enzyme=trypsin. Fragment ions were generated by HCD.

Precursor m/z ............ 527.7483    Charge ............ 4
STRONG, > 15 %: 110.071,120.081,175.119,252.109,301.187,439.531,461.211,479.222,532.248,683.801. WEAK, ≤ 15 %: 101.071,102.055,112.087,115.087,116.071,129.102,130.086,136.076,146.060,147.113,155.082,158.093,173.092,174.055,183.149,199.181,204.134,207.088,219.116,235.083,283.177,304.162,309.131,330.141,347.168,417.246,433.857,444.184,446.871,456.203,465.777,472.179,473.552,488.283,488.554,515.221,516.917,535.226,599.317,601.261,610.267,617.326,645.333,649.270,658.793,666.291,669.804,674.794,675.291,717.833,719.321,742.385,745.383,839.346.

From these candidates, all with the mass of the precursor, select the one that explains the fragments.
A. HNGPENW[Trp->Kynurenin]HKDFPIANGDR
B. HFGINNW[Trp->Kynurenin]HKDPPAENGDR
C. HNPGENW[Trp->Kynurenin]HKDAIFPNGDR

Which one? A, HNGPENW[Trp->Kynurenin]HKDFPIANGDR.

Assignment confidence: probable, 90%
Peak assignments: 175.12 y1 | 347.17 y3 | 461.21 y4 | 532.25 y5 | 645.33 y6 | 742.39 y7 | 252.11 b2 | 309.13 b3 | 535.23 b5 | 649.27 b6 | 839.35 b7 | 610.27 b10^2 | 683.80 b11^2 | 456.20 b11^3 | 488.55 b12^3 | 158.09 y1-17 | 330.14 y3-17 | 444.18 y4-17 | 515.22 y5-17 | 235.08 b2-17 | 601.26 b10-18^2 | 674.79 b11-18^2 | 675.29 b11-17^2 | 155.08 int(GP) | 102.06 imm. E | 110.07 imm. H | 112.09 imm. R-17 | 120.08 imm. F